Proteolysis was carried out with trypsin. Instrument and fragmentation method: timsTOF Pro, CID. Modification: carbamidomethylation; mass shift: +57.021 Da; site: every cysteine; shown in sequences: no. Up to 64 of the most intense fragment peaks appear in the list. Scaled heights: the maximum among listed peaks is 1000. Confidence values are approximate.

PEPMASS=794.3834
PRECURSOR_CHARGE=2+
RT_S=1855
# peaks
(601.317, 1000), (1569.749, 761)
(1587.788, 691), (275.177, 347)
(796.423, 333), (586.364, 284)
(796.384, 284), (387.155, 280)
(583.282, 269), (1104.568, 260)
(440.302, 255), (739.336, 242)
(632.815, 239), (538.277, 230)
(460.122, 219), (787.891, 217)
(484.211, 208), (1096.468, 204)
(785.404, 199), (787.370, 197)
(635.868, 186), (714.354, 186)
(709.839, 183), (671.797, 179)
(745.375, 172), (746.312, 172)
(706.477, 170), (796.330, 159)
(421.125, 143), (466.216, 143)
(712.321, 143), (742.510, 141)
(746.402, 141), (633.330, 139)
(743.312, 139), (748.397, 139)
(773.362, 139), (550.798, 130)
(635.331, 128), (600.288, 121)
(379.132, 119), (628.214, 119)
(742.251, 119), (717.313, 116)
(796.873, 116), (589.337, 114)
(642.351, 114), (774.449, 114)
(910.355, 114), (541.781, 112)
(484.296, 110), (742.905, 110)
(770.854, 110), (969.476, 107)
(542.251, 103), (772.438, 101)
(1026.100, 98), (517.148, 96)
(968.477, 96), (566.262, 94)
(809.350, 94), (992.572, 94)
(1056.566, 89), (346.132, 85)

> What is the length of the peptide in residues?
13 residues in total.

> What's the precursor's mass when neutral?
1586.752 Da. Working: subtract the proton mass 1.00728 from the m/z, then multiply by 2.

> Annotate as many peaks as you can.
275.177: y2 +KQ
586.364: y5 +PTL
746.402: y6 +C
1104.568: y9 +VCV
601.317: y10^2 +P
387.155: b3 +QEE
484.211: b4 +P
583.282: b5 +V
743.312: b6 +C
566.262: b5-NH3

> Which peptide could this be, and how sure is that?
QEEPVCVCPTLKQ (confidence 99%)

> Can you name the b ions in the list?
b3, b4, b5 and b6.

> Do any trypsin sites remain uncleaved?
Cleavage did not occur after K12; the total is 1.